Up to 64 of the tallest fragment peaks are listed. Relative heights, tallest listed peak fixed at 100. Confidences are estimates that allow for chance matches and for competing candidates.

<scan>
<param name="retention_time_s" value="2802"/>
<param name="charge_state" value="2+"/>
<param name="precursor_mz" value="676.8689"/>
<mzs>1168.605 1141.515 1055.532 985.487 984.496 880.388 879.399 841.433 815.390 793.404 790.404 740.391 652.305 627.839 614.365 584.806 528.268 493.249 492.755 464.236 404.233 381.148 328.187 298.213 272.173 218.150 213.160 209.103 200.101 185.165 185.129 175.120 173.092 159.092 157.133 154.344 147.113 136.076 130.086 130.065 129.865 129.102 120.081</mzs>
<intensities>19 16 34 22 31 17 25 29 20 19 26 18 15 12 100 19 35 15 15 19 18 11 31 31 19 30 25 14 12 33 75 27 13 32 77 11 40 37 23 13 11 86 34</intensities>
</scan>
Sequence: AIIAGHDGTLWAK - very high
Formula: C62H97N17O17; Precursor error: -1.2 ppm; Bonds covered: 8 of 12; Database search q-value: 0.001; Precursor neutral mass: 1351.723 Da
Peaks accounted for: y1-H2O = 129.102; y1-NH3 = 130.086; y1 = 147.113; a2 = 157.133; W immonium = 159.092; b2 = 185.129; y2 = 218.150; b3 = 298.213; y3 = 404.233; y8^2+ = 464.236; y9^2+ = 492.755; y10^2+ = 528.268; y11^2+ = 584.806; y7 = 790.404; y9 = 984.496; y10 = 1055.532; y11 = 1168.605

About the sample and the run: Protein digestion was performed with trypsin. Run on Q Exactive HF.